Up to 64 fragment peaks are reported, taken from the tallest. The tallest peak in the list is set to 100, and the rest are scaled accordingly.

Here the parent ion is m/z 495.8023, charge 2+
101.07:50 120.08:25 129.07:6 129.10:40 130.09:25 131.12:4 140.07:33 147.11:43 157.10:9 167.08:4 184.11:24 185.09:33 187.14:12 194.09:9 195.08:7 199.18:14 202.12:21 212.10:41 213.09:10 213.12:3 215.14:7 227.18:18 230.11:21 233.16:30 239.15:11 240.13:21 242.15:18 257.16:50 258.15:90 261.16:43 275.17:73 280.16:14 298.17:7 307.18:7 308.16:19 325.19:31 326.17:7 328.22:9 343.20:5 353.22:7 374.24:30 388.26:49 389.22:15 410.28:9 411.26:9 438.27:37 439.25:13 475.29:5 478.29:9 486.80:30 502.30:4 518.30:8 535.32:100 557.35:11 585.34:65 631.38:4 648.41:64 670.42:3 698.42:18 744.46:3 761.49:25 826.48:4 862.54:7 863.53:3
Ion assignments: 101.07 is a1+ | 120.08 is Imm-F | 129.10 is y1-H2O+ | 130.09 is y1-NH3+ | 147.11 is y1+ | 187.14 is int TI-CO | 199.18 is int II-CO | 202.12 is a2+ | 212.10 is b2-H2O+ | 213.09 is b2-NH3+ | 215.14 is int TI | 227.18 is int II | 230.11 is b2+ | 233.16 is int IF-CO | 242.15 is int IQ | 257.16 is y2-H2O+ | 258.15 is y2-NH3+ | 261.16 is int IF | 275.17 is y2+ | 325.19 is b3-H2O+ | 326.17 is b3-NH3+ | 328.22 is int TII | 343.20 is b3+ | 374.24 is int IIF | 388.26 is y3+ | 389.22 is int FIQ | 438.27 is b4-H2O+ | 439.25 is b4-NH3+ | 475.29 is int TIIF | 486.80 is precursor-H2O++ | 502.30 is int IFIQ | 518.30 is y4-NH3+ | 535.32 is y4+ | 585.34 is b5-H2O+ | 631.38 is y5-NH3+ | 648.41 is y5+ | 698.42 is b6-H2O+ | 744.46 is y6-NH3+ | 761.49 is y6+ | 826.48 is b7-H2O+ | 862.54 is y7+
First choice: QTIIFIQK - 0.99
Modified residues: none; Calculated mass: 989.5910 Da; Precursor mass error: -0.9 ppm; Share of listed intensity explained: 82%; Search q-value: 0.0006; From protein: Merozoite surface protein MSA180 (PF3D7_1014100, Q8IJQ4); Species: Plasmodium falciparum; Neutral mass: 989.590 Da; Termini: one end was not made by the enzyme; Order taken from the database: none

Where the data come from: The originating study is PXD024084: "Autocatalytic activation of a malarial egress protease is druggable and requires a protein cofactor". Sample organism: Plasmodium falciparum 3D7. Experimental condition: material: schizonts (in human erythrocytes); extract: anti-HA immunoprecipitate, SDS-PAGE gel band; fraction: gel band I. Proteolysis: trypsin. Which instrument and fragmentation? Orbitrap Fusion Lumos and HCD.